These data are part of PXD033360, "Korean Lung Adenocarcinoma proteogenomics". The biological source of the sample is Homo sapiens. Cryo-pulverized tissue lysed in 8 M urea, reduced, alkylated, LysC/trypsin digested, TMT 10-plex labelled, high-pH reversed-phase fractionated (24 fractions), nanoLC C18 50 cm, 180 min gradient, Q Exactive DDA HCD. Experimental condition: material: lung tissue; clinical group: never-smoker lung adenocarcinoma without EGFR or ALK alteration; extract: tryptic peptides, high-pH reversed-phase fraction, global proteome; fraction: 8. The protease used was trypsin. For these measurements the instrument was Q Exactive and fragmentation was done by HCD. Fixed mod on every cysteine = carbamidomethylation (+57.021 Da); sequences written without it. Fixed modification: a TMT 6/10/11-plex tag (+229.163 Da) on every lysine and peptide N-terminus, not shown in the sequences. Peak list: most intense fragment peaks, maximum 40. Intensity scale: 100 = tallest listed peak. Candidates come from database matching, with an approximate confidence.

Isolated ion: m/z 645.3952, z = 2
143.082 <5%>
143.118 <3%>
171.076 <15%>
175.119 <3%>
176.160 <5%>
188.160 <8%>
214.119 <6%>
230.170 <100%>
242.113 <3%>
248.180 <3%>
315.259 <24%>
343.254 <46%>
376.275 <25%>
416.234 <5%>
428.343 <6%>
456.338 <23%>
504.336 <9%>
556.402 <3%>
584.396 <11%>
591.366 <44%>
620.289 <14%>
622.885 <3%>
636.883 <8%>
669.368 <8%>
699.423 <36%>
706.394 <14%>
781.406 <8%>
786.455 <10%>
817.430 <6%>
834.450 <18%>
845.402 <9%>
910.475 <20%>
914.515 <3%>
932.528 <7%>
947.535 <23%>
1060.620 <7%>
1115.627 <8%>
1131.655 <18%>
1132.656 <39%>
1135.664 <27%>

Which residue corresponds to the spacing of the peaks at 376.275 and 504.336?
The gap amounts to 128.061; the matching residue is glutamine (Q) at residue mass 128.059.

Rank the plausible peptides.
LLQDSQK
Confidence in the match: 99%

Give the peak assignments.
{"whole tag": 230.170, "a1": 315.259, "b1": 343.254, "y1": 376.275, "a2": 428.343, "b2": 456.338, "y2": 504.336, "a3": 556.402, "b3": 584.396, "y3": 591.366, "parent-NH3^2": 636.883, "b4": 699.423, "y4": 706.394, "b5": 786.455, "y5-NH3": 817.430, "y5": 834.450, "b6": 914.515, "y6": 947.535}

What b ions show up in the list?
b1, b2, b3, b4, b5 and b6.

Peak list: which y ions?
y1, y2, y3, y4, y5 and y6.